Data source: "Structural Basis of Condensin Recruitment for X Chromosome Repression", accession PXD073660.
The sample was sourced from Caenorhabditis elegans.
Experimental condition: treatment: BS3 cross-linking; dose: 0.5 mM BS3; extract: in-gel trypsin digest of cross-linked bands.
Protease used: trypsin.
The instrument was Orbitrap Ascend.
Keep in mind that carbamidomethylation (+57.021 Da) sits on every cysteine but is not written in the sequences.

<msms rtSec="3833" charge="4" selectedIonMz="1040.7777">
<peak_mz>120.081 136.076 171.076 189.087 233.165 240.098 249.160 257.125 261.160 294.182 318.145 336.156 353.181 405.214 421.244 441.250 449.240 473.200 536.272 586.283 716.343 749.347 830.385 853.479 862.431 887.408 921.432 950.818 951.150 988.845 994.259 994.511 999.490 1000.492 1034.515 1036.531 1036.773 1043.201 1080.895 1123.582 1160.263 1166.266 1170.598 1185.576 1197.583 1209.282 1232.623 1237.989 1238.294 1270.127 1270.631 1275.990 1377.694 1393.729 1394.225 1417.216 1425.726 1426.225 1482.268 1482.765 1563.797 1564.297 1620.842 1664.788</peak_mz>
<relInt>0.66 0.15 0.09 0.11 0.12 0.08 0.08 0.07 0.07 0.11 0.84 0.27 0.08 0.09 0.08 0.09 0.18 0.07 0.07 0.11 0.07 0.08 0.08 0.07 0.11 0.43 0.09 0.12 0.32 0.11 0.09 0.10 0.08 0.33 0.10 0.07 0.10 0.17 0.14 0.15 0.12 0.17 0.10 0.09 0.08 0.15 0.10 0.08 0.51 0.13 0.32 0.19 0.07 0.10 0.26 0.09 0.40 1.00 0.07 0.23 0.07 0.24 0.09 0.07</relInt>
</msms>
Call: STFLSEQQLYLPTLGIENKPHVAFEM[+15.9949]GLLGNSGMFFK [confident, 99%]
Monoisotopic mass: 4159.0799 Da; Precursor error: +0.4 ppm; Matched intensity: 72%; Protein: Condensin complex subunit dpy-26 (dpy-26, G5EGE9); Location: 819-855; Organism: Caenorhabditis elegans; Neutral mass: 4159.082 Da
Identified fragments: imm F (120.081), imm Y (136.076), b2-H2O (171.076), b2 (189.087), internal FL-CO (233.165), internal QQ (257.125), internal FL (261.160), y2 (294.182), b3-H2O (318.145), b3 (336.156), internal QLY (405.214), a4 (421.244), y3 (441.250), b4 (449.240), internal SEQQ (473.200), b5 (536.272), y6 (716.343), y7 (830.385), y8 (887.408), b8 (921.432), y26³⁺ (950.818), y26³⁺ 13C (951.150), y18²⁺ (999.490), y9 (1000.492), b9 (1034.515), y11 (1170.598), b10 (1197.583), y22-H2O²⁺ (1232.623), y23²⁺ (1270.127), y23²⁺ 13C (1270.631), y26-CH4SO²⁺ (1393.729), y26-CH4SO²⁺ 13C (1394.225), y26-NH3²⁺ (1417.216), y26²⁺ (1425.726), y26²⁺ 13C (1426.225), y27²⁺ (1482.268), y27²⁺ 13C (1482.765), y28²⁺ (1563.797), y28²⁺ 13C (1564.297), y15 (1664.788)